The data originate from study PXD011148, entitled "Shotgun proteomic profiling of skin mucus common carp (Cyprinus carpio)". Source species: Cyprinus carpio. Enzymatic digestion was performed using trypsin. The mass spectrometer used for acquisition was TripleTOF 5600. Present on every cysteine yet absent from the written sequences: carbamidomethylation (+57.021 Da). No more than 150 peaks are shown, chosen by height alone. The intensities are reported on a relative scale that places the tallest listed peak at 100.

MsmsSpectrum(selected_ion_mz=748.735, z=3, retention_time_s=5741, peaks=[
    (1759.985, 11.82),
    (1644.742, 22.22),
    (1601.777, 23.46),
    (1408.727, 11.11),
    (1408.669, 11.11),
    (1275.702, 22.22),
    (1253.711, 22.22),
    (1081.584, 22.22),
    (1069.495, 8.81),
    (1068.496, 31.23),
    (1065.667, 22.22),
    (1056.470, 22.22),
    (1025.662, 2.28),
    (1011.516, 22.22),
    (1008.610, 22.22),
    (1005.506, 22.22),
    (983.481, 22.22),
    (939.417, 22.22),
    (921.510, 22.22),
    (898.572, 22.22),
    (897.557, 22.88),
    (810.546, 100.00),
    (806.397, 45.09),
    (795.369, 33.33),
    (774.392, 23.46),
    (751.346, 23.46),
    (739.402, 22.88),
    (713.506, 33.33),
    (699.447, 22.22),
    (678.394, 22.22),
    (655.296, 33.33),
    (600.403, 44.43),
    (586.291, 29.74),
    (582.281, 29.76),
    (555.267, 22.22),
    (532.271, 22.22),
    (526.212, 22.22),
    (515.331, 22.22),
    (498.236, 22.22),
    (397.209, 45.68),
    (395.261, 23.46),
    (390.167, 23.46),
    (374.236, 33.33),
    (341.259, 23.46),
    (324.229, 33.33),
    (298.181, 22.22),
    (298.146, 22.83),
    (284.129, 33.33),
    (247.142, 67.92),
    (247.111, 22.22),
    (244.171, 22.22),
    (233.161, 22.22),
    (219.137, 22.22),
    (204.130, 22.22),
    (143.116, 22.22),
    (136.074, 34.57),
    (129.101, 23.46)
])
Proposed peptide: VFIGPEYYSYQSPLILAVGK, probability 90%
Molecular formula: C109H162N22O29 | Matched intensity: 31% | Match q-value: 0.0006 | Order not shown by the fragments: V1-F2, I3-Y7, S9-Q11, A17-V18, G19-K20
Matched peaks: 204.13 [y2], 374.24 [y4], 600.40 [y6], 713.51 [y7], 810.55 [y8], 897.56 [y9], 1275.70 [y12], 247.14 [b2], 806.40 [b7], 129.10 [y1-18], 1008.61 [y10-17], 136.07 [imm(Y)]